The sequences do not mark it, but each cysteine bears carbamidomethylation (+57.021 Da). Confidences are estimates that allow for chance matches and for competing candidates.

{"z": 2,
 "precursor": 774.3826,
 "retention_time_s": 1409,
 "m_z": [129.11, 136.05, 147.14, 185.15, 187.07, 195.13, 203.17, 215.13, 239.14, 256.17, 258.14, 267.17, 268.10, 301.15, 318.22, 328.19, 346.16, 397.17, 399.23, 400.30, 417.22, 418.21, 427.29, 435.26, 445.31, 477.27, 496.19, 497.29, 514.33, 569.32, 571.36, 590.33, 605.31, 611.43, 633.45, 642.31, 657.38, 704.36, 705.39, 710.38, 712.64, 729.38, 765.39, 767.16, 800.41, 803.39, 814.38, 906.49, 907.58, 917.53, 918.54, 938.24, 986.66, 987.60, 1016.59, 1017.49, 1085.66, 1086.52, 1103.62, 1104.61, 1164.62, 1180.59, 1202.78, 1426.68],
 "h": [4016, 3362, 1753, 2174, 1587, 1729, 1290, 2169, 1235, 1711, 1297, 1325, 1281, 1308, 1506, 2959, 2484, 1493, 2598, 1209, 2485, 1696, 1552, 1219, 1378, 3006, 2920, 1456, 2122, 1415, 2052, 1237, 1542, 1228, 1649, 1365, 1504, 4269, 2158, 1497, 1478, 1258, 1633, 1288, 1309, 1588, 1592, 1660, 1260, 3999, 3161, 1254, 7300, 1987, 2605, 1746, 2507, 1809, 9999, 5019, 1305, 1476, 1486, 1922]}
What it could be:
* ETDVSVNVNIDGTGK, 99%
Modifications: none
Molecular formula: C63H106N18O27
Monoisotopic mass: 1546.7475 Da
Precursor error: +2.0 ppm
Explained intensity: 44%
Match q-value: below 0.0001
From protein: Imidazoleglycerol-phosphate dehydratase (hisB, A9A5X3)
Residues: 14-28
Taxon: Nitrosopumilus maritimus
Measured neutral mass: 1546.751 Da
Fragment annotation: 129.11 y1-H2O, 147.14 y1, 203.17 a2, 318.22 a3, 328.19 b3-H2O, 346.16 b3, 417.22 a4, 427.29 b4-H2O, 445.31 b4, 477.27 y5, 514.33 b5-H2O, 590.33 y6, 704.36 y7, 705.39 y7 isotope, 765.39 precursor-H2O++, 803.39 y8, 917.53 y9, 1016.59 y10, 1017.49 y10 isotope, 1103.62 y11, 1104.61 y11 isotope, 1202.78 y12

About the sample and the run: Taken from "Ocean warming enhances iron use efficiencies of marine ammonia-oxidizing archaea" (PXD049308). Sample species: Nitrosopumilus maritimus SCM1. Digestion: trypsin. Instrument | Orbitrap Fusion. Fragment m/z values are accurate only to about 0.5.